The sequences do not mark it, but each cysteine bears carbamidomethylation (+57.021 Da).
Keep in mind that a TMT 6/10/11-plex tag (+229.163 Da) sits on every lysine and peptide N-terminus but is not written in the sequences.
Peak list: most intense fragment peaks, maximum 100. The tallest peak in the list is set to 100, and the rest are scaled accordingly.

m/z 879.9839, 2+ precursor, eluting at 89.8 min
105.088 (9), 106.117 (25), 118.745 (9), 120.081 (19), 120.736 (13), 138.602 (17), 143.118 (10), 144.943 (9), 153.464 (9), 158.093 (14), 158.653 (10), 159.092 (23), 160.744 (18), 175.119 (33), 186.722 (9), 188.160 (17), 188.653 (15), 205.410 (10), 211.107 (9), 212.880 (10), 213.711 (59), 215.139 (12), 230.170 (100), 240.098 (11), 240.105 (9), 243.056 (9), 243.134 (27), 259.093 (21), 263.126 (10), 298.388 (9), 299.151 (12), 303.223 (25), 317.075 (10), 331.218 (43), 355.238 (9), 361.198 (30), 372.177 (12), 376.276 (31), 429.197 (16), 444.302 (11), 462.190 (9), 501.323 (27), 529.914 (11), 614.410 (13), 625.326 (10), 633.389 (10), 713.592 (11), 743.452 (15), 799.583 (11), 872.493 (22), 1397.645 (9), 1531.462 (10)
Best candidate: TIGIEELVQGEWR [99%]
Chemical formula: C76[13C]4H128N19[15N]O24
Calculated monoisotopic mass: 1757.9515 Da
Explained intensity: 42%
Protein: Dolichyl-diphosphooligosaccharide--protein glycosyltransferase 48 kDa subunit (Ost48, Q24319)
Measured neutral mass: 1757.953 Da
Specificity: one end was not made by the enzyme
Order not fixed by the main ion series: L7-E11
Peak assignments: y(1)-NH3 at 158.09, immonium W at 159.09, y(1) at 175.12, tag ion at 230.17, a(1) at 303.22, b(1) at 331.22, y(2) at 361.20, IEE internal at 372.18, GIEE internal at 429.20, b(2) at 444.30, b(3) at 501.32, b(4) at 614.41, b(5) at 743.45, b(6) at 872.49

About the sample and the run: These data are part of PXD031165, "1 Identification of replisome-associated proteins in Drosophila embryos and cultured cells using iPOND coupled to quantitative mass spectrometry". The sample under study is from Drosophila melanogaster. iPOND (isolation of proteins on nascent DNA) coupled to TMT quantitative proteomics was used to identify replication fork-associated proteins in post-MZT Drosophila embryos and cultured S2 cells. EdU pulse-labelled samples were compared with thymidine chase controls across biological replicates multiplexed in one TMT experiment per system. Sample conditions: material: whole embryos; time: 3-5 h after egg laying (post-MZT); extract: iPOND streptavidin pull-down of EdU-labelled nascent chromatin; multiplexed conditions: EdU pulse and thymidine chase replicates. The proteins had been digested by trypsin. Precursor fragmentation: HCD.